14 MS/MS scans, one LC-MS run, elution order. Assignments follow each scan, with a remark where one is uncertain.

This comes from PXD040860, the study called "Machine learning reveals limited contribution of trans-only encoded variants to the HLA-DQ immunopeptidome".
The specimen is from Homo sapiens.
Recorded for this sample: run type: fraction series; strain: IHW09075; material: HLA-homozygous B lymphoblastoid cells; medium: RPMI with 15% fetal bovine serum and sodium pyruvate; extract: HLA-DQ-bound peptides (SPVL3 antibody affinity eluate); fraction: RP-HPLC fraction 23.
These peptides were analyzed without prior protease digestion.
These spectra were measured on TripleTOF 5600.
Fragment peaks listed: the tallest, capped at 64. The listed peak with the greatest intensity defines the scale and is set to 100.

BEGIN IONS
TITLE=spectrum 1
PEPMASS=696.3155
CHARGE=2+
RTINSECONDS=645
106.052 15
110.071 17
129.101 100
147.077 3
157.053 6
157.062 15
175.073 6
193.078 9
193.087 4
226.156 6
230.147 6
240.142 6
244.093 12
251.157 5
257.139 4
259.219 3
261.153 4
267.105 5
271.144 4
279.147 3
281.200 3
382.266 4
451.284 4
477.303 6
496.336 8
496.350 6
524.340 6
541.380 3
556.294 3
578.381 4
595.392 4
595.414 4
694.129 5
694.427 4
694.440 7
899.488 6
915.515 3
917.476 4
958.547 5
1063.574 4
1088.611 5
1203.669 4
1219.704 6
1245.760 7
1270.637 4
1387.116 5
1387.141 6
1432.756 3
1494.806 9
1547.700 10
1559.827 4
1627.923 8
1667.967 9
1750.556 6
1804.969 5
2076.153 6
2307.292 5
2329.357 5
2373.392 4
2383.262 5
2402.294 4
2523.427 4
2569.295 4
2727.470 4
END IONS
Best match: no reliable match

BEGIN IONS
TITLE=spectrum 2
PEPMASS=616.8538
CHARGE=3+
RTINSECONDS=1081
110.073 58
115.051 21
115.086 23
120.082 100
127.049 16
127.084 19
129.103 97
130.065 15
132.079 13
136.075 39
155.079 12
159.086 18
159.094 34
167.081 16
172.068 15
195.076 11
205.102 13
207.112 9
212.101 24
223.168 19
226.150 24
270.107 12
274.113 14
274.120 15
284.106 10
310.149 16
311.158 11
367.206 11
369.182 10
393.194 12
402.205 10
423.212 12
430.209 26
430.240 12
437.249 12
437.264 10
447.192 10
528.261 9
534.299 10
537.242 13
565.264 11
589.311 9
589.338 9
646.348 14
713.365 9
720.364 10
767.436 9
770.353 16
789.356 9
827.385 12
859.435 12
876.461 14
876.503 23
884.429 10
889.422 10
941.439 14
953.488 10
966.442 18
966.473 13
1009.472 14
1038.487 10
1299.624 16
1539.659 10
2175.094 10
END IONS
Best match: no confident match

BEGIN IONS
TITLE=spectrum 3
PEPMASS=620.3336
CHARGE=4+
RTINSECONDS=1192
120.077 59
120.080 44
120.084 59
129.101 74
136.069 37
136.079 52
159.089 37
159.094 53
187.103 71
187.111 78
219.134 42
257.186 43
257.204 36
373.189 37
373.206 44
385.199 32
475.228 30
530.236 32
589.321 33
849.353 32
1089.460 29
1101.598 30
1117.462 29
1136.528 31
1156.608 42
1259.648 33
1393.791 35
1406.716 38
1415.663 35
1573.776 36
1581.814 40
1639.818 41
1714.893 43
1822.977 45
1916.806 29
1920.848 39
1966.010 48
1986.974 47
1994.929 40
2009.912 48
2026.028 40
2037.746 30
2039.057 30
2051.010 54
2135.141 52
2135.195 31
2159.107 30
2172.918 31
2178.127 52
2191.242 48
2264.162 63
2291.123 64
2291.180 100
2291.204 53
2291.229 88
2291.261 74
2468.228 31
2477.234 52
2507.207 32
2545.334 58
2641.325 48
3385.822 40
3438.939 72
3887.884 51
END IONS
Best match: unassigned

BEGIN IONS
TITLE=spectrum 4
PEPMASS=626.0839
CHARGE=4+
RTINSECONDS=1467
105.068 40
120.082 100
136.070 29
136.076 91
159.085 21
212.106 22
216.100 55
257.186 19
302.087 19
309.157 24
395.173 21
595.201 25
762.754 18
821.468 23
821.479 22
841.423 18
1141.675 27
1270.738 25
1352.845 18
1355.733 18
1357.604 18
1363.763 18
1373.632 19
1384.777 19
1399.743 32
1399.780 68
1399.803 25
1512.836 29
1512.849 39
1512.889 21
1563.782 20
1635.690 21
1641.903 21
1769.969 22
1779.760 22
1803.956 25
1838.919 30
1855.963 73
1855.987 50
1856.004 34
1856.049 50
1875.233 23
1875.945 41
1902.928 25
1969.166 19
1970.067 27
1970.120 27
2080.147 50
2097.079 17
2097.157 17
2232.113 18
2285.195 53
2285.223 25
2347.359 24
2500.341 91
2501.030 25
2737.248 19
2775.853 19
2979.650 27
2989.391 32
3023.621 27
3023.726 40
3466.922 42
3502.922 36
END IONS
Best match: SQSTQISQELEELRAEQQRLK
Conf.: high
Formula: C103H177N33O39
Calculated mass: 2500.2881 Da
Mass error: +7.3 ppm
Taxon: Homo sapiens
Fragment ions: 1399.780 [y11], 216.100 [b2], 2080.147 [y17-H2O], 1512.849 [y12], 1970.067 [y16], 1141.675 [y9], 1270.738 [y10], 821.468 [y13^2+], 1769.969 [y14], 1641.903 [y13], 762.754 [y19^3+]

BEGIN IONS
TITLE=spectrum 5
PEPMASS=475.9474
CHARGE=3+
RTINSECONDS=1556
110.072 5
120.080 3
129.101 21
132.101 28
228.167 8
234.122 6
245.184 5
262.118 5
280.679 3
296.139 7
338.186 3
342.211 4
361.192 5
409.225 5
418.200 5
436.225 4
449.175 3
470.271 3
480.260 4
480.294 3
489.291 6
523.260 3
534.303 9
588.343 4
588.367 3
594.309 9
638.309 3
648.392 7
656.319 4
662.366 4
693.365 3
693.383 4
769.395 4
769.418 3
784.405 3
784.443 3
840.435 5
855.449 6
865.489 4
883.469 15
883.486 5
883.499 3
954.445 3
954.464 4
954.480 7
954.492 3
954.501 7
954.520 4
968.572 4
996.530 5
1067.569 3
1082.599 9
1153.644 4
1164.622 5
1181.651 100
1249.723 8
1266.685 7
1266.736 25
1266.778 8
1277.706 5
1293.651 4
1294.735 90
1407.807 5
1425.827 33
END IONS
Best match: VKNFVASHIANIL
Conf.: very high
Formula: C66H108N18O17
Calculated mass: 1424.8140 Da
Mass error: +4.5 ppm
Taxon: Homo sapiens
Fragment ions: 1181.651 [b11], 1294.735 [b12], 1425.827 [p], 132.101 [y1], 1266.736 [a12], 534.303 [b10^2+], 228.167 [b2], 234.122 [int(NF-CO)], 489.291 [b4], 996.530 [b9], 245.184 [y2], 110.072 [H immonium], 1277.706 [b12-NH3], 883.486 [b8], 262.118 [int(NF)], 1164.622 [b11-NH3], 342.211 [b3], 588.343 [b5], 865.489 [b8-H2O], 436.225 [int(HIAN)], 1153.644 [a11], 968.572 [a9], 1067.569 [b10], 470.271 [p-NH3^3+], 120.080 [F immonium]

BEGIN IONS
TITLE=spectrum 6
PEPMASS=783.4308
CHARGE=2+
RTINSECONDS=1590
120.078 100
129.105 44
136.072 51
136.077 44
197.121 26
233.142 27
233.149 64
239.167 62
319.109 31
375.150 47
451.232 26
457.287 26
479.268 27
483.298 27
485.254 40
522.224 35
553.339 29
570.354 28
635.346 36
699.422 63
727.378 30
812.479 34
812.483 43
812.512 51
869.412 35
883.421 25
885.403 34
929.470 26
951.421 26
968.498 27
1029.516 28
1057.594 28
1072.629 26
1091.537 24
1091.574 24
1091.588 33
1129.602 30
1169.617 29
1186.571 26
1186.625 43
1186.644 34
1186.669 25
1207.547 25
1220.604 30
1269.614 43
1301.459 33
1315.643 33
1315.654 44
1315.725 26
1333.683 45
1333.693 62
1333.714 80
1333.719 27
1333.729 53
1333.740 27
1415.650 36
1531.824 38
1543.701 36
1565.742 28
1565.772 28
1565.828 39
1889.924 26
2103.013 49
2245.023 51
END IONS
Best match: IEKSLQLSTEGFIT
Conf.: high
Formula: C70H116N16O24
Calculated mass: 1564.8348 Da
Mass error: +7.8 ppm
Taxon: Homo sapiens
Fragment ions: 120.078 [F immonium], 233.149 [y2], 1333.693 [b12], 375.150 [int(STEG)], 812.483 [b7], 1186.625 [b11], 1565.828 [p], 1129.602 [b10]

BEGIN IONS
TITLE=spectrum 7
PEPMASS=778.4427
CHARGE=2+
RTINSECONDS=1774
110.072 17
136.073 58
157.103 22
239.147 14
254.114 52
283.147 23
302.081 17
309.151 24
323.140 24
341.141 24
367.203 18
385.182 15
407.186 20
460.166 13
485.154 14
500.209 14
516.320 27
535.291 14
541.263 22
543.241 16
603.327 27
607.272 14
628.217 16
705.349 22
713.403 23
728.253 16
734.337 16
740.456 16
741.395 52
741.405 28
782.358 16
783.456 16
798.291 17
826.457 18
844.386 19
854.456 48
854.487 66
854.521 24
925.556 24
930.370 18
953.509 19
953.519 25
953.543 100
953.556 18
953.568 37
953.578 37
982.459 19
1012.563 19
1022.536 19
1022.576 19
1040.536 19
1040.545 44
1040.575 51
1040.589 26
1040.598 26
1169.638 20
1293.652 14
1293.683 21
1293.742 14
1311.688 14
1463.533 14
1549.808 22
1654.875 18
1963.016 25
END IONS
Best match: APRDTTVLVSPSSIL
Conf.: high
Formula: C68H118N18O23
Calculated mass: 1554.8617 Da
Mass error: +5.9 ppm
Taxon: Homo sapiens
Fragment ions: 953.543 [b9], 854.487 [b8], 741.395 [b7], 1040.575 [b10], 603.327 [y6], 516.320 [y5], 925.556 [a9], 713.403 [a7], 541.263 [b5], 1293.683 [b13-H2O], 1022.576 [b10-H2O], 1311.688 [b13]

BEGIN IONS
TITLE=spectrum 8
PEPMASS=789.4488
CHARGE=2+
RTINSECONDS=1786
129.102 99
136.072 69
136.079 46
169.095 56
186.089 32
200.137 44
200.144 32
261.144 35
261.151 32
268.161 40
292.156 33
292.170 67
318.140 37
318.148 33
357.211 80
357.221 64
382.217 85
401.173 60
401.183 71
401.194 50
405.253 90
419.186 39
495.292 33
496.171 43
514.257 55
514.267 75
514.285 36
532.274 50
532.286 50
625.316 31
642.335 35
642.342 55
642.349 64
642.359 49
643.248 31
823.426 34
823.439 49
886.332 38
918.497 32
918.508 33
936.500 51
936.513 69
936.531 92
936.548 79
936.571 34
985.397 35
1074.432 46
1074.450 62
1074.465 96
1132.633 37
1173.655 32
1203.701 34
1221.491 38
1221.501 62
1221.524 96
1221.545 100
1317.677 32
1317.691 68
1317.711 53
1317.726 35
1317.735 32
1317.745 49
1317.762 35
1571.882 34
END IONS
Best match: LRFPQLYKITQNG
Conf.: high
Formula: C73H116N20O19
Calculated mass: 1576.8726 Da
Mass error: +6.6 ppm
Taxon: Homo sapiens
Fragment ions: 936.513 [y8], 136.072 [Y immonium], 642.349 [y6-H2O], 401.173 [y4-H2O], 514.257 [y5-H2O], 532.274 [y5], 642.359 [b5], 419.186 [y4], 318.140 [y3], 823.426 [y7], 918.508 [b7], 918.497 [y8-H2O]

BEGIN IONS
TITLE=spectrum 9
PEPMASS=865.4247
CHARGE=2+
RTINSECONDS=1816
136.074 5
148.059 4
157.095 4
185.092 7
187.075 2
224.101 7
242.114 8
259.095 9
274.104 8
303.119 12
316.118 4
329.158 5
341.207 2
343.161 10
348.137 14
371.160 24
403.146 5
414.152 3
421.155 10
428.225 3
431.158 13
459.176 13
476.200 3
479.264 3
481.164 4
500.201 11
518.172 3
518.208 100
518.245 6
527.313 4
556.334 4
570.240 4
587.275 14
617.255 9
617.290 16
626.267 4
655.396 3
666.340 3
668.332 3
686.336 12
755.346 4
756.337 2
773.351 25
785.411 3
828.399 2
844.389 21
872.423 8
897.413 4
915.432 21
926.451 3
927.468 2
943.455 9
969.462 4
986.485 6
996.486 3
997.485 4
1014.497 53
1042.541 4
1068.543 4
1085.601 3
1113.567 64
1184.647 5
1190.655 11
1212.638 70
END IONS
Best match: not identified

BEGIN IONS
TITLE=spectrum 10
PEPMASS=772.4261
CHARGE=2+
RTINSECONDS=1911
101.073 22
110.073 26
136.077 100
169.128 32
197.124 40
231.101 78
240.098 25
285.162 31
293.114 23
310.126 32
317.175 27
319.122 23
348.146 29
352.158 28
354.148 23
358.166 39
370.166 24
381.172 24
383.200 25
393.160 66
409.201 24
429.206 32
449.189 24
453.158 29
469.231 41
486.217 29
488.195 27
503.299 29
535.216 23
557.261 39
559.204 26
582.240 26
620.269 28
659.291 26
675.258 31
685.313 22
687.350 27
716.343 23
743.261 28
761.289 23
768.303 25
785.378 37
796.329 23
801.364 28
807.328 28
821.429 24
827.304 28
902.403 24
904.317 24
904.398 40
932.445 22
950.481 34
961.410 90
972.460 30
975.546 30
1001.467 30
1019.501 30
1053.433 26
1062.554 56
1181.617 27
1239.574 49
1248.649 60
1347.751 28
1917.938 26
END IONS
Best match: VPVWSGMNVAGVSLK
Conf.: high
Formula: C70H114N18O19S
Calculated mass: 1542.8228 Da
Mass error: +9.6 ppm
Taxon: Homo sapiens
Fragment ions: 1248.649 [y12], 1062.554 [y11], 197.124 [b2], 169.128 [a2], 975.546 [y10], 503.299 [y5], 1347.751 [y13]

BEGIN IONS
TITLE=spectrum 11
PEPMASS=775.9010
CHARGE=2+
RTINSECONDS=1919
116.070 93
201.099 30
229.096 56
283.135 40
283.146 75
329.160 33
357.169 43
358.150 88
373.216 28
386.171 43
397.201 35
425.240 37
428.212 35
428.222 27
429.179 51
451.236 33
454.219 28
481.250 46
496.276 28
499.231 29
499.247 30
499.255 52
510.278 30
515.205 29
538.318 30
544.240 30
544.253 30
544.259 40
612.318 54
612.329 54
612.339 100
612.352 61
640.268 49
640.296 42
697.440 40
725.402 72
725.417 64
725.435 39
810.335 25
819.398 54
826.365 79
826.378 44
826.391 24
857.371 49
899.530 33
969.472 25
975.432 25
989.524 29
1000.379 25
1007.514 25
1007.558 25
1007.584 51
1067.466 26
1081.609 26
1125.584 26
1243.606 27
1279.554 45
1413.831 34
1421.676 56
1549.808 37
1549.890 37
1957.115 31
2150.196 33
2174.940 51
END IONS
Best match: IGLDAAALPGQPMEAP
Conf.: high
Formula: C68H111N17O22S
Calculated mass: 1549.7810 Da
Mass error: +4.1 ppm
Taxon: Homo sapiens
Fragment ions: 612.339 [b7], 116.070 [y1], 725.417 [b8], 429.179 [y4-H2O], 826.378 [y8], 544.240 [y5], 989.524 [b11-H2O], 1007.558 [b11]

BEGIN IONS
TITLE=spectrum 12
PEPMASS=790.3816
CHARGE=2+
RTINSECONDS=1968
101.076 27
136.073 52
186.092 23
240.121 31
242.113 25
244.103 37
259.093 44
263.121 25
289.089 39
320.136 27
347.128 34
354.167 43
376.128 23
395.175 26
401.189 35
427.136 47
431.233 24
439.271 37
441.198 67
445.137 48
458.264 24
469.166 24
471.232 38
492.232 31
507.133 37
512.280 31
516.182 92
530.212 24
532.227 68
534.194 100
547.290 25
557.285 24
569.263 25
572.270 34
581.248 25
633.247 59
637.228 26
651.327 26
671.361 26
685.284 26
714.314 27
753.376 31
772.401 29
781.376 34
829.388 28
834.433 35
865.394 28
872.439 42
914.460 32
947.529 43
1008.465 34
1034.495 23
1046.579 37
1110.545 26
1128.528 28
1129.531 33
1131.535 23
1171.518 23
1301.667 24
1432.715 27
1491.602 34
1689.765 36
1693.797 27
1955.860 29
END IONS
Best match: [+42.0106]-MDSSAVITQISKEE
Conf.: very high
Formula: C65H110N16O27S
Calculated mass: 1578.7447 Da
Mass error: +2.5 ppm
Taxon: Homo sapiens
Fragment ions: 534.194 [b5], 516.182 [b5-H2O], 633.247 [b6], 445.137 [b4-H2O], 259.093 [y2-H2O], 947.529 [y8], 289.089 [b2], 1046.579 [y9], 834.433 [y7], 781.376 [p-H2O^2+], 492.232 [y4], 829.388 [b8-H2O], 1432.715 [b13], 458.264 [int(ISKE)], 376.128 [b3]

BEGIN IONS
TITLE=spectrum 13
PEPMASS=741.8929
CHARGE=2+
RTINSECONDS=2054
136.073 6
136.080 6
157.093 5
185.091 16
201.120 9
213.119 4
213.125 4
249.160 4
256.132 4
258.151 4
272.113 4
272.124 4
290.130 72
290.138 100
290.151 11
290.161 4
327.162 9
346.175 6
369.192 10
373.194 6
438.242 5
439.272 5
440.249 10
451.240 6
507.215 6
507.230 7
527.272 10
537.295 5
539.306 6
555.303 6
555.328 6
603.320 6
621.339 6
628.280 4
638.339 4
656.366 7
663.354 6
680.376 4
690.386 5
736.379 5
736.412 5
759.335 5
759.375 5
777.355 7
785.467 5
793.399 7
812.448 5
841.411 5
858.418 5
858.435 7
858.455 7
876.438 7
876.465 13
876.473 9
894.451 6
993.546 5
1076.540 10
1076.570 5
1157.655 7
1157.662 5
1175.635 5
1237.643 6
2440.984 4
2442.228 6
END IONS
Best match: SGLYSLSSVVTVPSS
Conf.: high
Formula: C65H107N15O24
Calculated mass: 1481.7613 Da
Mass error: +6.7 ppm
Fragment ions: 290.138 [y3], 876.465 [b9-H2O], 621.339 [b6], 603.320 [b6-H2O], 136.080 [Y immonium], 1175.635 [b12-H2O], 1076.570 [b11-H2O], 993.546 [b10], 272.124 [y3-H2O], 258.151 [b3]

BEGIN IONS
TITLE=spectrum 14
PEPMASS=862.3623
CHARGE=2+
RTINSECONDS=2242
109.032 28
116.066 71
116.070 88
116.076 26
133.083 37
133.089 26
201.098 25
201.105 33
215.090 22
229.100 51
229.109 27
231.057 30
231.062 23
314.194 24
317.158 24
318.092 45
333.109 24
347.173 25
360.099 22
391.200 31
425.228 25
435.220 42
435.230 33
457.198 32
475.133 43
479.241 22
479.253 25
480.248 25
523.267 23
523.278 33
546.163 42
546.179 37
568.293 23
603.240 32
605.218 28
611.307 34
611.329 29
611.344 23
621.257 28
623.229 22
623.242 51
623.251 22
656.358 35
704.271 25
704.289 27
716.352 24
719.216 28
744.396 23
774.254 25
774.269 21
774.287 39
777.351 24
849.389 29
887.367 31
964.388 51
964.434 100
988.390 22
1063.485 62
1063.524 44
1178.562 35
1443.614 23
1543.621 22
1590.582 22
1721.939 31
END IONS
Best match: DDEDAPMITGFSDDVP
Conf.: very high
Formula: C72H106N16O31S
Calculated mass: 1722.6931 Da
Mass error: +9.8 ppm
Taxon: Homo sapiens
Fragment ions: 116.070 [y1], 1063.485 [y10-H2O], 475.133 [b4], 546.163 [b5], 1178.562 [y11], 887.367 [b8], 774.254 [b7], 231.062 [b2], 1590.582 [b15-H2O], 360.099 [b3], 988.390 [b9]